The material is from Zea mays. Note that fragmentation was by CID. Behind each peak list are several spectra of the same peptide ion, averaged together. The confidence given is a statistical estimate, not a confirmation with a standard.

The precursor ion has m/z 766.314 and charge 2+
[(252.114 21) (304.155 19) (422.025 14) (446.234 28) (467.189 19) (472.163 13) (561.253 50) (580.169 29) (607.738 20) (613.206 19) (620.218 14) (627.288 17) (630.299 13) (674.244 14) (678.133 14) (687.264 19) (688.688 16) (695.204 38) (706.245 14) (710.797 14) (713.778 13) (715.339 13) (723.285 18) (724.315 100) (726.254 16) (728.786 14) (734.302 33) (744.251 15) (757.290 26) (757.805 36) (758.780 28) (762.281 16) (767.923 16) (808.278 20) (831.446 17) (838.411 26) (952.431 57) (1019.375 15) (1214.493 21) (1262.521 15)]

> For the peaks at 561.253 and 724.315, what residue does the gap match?
The peaks are 163.062 apart, matching tyrosine (Y) with residue mass 163.063.

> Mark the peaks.
304.155 -> y2 | 446.234 -> y4 | 561.253 -> y5 | 580.169 -> b5 | 607.738 -> y10^2 | 695.204 -> b6 | 713.778 -> y12-H2O^2 | 724.315 -> y6 | 734.302 -> precursor-CH4SO^2 | 757.290 -> precursor-H2O^2 | 757.805 -> precursor-NH3^2 | 808.278 -> b7 | 952.431 -> y8 | 1214.493 -> y10

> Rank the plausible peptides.
STEDM[Oxidation]DIYDAAER
ID confidence: near certain, 99%

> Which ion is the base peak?
Ion y6 is the peak at m/z 724.315: the last 6 residues (YDAAER), charge 1+.

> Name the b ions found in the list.
b5, b6 and b7.

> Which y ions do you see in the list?
y2, y4, y5, y6, y8 and y10.

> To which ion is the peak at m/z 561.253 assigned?
The identity of the m/z 561.253 peak is y5: the last 5 residues (DAAER), charge 1+.